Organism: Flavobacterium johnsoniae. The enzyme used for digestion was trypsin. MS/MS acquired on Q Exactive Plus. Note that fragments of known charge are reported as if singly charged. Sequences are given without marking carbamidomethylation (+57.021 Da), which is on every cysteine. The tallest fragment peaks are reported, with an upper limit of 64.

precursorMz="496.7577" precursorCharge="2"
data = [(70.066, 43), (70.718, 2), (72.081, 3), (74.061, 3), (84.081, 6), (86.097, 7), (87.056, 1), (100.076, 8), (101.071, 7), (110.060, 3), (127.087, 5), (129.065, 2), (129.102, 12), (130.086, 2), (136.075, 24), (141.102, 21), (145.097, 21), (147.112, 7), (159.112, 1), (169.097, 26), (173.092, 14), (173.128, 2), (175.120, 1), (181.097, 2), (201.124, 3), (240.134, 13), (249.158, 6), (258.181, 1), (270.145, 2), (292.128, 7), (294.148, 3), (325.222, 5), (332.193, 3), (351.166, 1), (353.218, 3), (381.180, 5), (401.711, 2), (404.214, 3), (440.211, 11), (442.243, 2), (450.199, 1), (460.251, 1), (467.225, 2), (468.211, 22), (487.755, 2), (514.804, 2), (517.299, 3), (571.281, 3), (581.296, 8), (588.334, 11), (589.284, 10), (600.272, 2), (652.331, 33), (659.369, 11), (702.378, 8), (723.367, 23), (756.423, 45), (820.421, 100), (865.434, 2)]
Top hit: ATPAAISSM[Oxidation]K
Chance of being right: 99%
Formula: C41H73N11O15S
Error: +0.0 ppm
Backbone bonds with an ion: 8 of 9
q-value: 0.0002
Observed mass: 991.501 Da
Residues the ladder does not order: A1-T2
Peak labels: y1 = 147.11 | y2 = 294.15 | y3 = 381.18 | y4 = 468.21 | y5 = 581.30 | y6 = 652.33 | y7 = 723.37 | y8 = 820.42 | b2 = 173.09 | b3 = 270.15 | y1-H2O = 129.10 | y1-NH3 = 130.09 | y4-CH4SO = 404.21 | y4-H2O = 450.20 | y5-CH4SO = 517.30 | y6-CH4SO = 588.33 | y7-CH4SO = 659.37 | y8-CH4SO = 756.42 | y8-H2O²⁺ = 401.71 | a2 = 145.10 | precursor-H2O²⁺ = 487.76 | internal PA-CO = 141.10 | internal PA = 169.10 | internal IS-CO = 173.13 | internal IS = 201.12 | internal PAA = 240.13 | internal PAAI = 353.22 | imm(P) = 70.07 | imm(T) = 74.06 | imm(K-NH3) = 84.08 | imm(L/I) = 86.10